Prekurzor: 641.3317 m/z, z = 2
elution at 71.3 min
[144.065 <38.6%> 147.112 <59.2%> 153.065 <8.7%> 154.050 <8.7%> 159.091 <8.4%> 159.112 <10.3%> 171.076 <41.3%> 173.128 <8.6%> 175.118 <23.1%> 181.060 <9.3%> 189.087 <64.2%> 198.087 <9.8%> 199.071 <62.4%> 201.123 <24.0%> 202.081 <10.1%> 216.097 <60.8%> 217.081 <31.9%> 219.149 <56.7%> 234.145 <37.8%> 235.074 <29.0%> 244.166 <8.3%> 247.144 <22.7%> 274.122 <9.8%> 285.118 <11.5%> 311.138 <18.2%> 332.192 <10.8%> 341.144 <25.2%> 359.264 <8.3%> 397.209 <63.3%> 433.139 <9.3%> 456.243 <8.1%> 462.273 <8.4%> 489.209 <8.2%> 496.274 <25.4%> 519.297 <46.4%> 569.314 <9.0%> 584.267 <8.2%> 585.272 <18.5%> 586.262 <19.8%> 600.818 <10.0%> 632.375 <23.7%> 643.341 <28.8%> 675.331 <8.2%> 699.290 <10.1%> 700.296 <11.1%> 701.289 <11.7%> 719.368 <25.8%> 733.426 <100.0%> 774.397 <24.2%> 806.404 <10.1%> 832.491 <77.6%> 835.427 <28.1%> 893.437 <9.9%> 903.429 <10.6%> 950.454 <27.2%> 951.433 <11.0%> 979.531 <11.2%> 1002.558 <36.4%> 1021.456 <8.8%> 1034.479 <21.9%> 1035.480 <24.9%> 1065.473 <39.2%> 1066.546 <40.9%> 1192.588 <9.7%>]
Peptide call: TNSM(+15.99)VTLGCLVK
Confidence in the match: near certain, 99%
Formula: C53H96N14O18S2; Mass error: +1.6 ppm; Bonds covered: 9 of 11; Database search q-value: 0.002; Order not fixed by the main ion series: T1-N2, L10-V11
Matched peaks:
147.112	y1
198.087	b2-H2O
199.071	b2-NH3
216.097	b2
274.122	int LGC
285.118	b3-H2O
359.264	y3
433.139	b4-NH3
462.273	y4
519.297	y5
632.375	y6
733.426	y7
832.491	y8
979.531	y9
1002.558	y10-CH4SO

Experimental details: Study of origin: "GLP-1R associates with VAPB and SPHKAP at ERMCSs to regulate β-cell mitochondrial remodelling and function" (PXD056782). Source organism: Rattus norvegicus. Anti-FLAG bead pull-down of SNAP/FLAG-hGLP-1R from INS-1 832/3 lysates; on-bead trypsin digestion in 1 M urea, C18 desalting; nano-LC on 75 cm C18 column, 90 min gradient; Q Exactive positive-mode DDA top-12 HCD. The sample was digested using trypsin. Instrument: Q Exactive, HCD.